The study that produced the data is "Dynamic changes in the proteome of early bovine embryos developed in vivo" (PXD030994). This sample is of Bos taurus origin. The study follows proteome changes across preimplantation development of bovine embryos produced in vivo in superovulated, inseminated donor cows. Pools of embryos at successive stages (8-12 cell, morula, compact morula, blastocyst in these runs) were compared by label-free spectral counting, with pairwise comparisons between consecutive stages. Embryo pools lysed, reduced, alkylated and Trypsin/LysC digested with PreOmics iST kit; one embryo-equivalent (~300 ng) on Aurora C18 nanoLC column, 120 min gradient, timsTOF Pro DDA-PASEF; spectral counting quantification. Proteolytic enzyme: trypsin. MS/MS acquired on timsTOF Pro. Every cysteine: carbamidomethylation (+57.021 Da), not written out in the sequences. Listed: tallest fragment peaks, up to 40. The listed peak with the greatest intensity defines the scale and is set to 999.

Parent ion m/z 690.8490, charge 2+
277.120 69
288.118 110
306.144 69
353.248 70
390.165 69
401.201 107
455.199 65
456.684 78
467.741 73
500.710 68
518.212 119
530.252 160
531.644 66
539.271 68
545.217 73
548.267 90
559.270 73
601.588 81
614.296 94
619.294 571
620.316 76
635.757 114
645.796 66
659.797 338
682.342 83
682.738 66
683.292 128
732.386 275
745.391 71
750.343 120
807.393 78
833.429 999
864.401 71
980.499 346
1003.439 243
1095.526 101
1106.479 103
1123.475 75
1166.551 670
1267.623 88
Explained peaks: 619.29 -> y5; 732.39 -> y6 +L; 833.43 -> y7 +T; 980.50 -> y8 +F; 1095.53 -> y9 +D; 1166.55 -> y10 +A; 1267.62 -> y11 +T; 401.20 -> b4; 548.27 -> b5 +F; 530.25 -> b5-H2O; 682.34 -> prec-NH3^2; 288.12 -> internal TAD
Likeliest peptide: LTADFTLSQEQK - high
Mods: none; Molecular formula: C60H97N15O22; Monoisotopic mass: 1379.6933 Da; Error: -7.1 ppm; Bond coverage: 7 of 11; Source protein: Small ribosomal subunit protein mS39 (PTCD3, Q2KI62); Position in protein: 652-663